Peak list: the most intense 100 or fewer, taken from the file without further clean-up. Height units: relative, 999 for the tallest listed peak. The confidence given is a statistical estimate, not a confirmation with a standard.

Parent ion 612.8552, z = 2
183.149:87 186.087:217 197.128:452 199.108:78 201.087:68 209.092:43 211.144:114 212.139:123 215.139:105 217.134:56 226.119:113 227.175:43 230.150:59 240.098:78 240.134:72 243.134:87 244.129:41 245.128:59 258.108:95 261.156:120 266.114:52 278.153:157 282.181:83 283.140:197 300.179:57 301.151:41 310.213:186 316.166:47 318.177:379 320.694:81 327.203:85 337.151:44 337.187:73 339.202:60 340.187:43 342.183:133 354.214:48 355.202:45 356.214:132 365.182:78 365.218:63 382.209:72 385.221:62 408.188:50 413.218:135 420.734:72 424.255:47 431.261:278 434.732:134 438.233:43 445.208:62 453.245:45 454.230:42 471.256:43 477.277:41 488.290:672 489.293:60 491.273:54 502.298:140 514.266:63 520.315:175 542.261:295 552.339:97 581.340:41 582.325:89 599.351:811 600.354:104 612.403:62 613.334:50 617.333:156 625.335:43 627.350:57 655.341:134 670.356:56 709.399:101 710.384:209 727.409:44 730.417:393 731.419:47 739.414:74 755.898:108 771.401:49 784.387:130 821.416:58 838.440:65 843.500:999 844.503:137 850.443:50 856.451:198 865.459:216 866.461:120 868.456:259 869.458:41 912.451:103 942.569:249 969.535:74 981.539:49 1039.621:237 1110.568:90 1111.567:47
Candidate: ANPVLLEPIMK [99%]
PTMs: none | Calculated mass: 1223.6948 Da | Mass error: +0.9 ppm | Explained intensity: 36% | Backbone bonds with an ion: 7 of 10 | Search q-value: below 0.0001 | Measured neutral mass: 1223.696 Da | Residues whose order the peaks leave open: A1-N2, P8-I9, M10-K11
Peaks accounted for: b2 = 186.09, b3-NH3 = 266.11, y2 = 278.15, b3 = 283.14, int. PVL = 310.21, int. LEP = 340.19, int. PIM = 342.18, a4 = 354.21, b4-NH3 = 365.18, b4 = 382.21, int. NPVL = 424.26, b5-H2O = 477.28, y4 = 488.29, y4 isotope = 489.29, y9++ = 520.32, int. PVLLE = 552.34, y5 = 617.33, y6 = 730.42, y6 isotope = 731.42, y7 = 843.50, y7 isotope = 844.50, y8 = 942.57, y9 = 1039.62

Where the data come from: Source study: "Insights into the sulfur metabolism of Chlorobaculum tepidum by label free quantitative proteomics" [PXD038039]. This sample is of Chlorobaculum tepidum TLS origin. Recorded for this sample: material: whole cell lysate; time: 20 hours post incubation. The digestion used trypsin. These are HCD spectra.